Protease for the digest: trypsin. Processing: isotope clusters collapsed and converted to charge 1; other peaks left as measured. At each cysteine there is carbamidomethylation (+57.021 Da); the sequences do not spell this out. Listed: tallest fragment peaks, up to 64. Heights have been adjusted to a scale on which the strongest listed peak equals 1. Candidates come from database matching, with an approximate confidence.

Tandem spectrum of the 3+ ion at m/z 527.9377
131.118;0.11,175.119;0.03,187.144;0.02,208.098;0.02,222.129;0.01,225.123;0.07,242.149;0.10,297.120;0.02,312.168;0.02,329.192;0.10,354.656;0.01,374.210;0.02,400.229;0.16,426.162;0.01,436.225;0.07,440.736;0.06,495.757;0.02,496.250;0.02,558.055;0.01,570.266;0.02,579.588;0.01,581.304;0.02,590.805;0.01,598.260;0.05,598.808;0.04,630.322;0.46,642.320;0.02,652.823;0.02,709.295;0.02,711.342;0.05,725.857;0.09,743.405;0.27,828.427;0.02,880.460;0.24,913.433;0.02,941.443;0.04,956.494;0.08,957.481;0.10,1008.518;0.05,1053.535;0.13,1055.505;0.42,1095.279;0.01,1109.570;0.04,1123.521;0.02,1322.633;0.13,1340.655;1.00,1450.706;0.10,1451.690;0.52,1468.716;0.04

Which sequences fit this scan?
IQGSSTQHITEAPGR - confident

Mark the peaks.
[(1340.66, "y13"), (1451.69, "y14-NH3"), (630.32, "y6"), (743.41, "y7"), (880.46, "y8"), (400.23, "y4"), (1053.54, "b10"), (1322.63, "y13-H2O"), (1450.71, "y14-H2O"), (242.15, "b2"), (329.19, "y3"), (725.86, "y14-H2O²⁺"), (225.12, "b2-NH3"), (440.74, "y8²⁺"), (1008.52, "y9"), (598.81, "y11²⁺"), (1468.72, "y14"), (1109.57, "y10"), (175.12, "y1"), (642.32, "y12²⁺"), (312.17, "y3-NH3"), (495.76, "y9-H2O²⁺"), (496.25, "y9-NH3²⁺")]

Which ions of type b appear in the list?
b2 and b10.

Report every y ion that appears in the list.
y1, y3, y4, y6, y7, y8, y9, y10, y11, y12, y13 and y14.

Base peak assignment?
It is y13 at m/z 1340.655: the last 13 residues (GSSTQHITEAPGR), charge 1+.

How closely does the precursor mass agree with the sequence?
m/z calculated: 527.9375. Resulting error: +0.4 ppm.